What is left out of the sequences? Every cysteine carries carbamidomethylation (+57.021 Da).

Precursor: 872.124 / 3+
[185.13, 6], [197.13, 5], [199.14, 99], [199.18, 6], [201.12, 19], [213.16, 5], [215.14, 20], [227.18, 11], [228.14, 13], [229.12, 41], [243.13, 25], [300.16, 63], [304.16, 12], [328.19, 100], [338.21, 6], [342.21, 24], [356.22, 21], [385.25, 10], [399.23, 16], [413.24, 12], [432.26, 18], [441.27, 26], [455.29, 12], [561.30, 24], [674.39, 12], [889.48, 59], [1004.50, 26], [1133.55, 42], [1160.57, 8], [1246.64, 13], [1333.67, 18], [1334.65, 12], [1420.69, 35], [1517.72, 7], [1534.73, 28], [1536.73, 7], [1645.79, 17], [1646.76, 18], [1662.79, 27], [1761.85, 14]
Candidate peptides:
- VVELLADIVQNSSLEDSQIEKER (0.99)
Elemental formula: C111H188N30O42; Explained intensity: 94%; Bonds covered: 16 of 22; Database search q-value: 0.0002; From protein: Cytochrome b-c1 complex subunit 1, mitochondrial (Uqcrc1, Q9CZ13); Protein positions: 143-165
Ion assignments: b3 328.19; b2 199.14; int. LAD 300.16; y7 889.48; y9 1133.55; int. VE 229.12; y12 1420.69; y13 1534.73; y14 1662.79; b4 441.27; y8 1004.50; int. EL 243.13; int. VEL 342.21; y4 561.30; int. ELL 356.22; int. EL-CO 215.14; int. SL 201.12; y11 1333.67; y3 432.26; y14-NH3 1645.79; int. ADIV 399.23; y15 1761.85; y10 1246.64; int. VQ 228.14; y5 674.39; int. LLAD 413.24; int. VELL 455.29; y2 304.16; int. LL 227.18; y13-NH3 1517.72; int. ELL-H2O 338.21; int. LL-CO 199.18; int. LA 185.13; int. IV 213.16

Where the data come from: Species sampled: Mus musculus. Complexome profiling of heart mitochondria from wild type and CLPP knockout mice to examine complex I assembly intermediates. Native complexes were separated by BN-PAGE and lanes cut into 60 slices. Cleavage enzyme: trypsin. Mass spectrometer: Q Exactive. Fragment peaks have been charge-reduced to 1+ wherever their charge could be determined.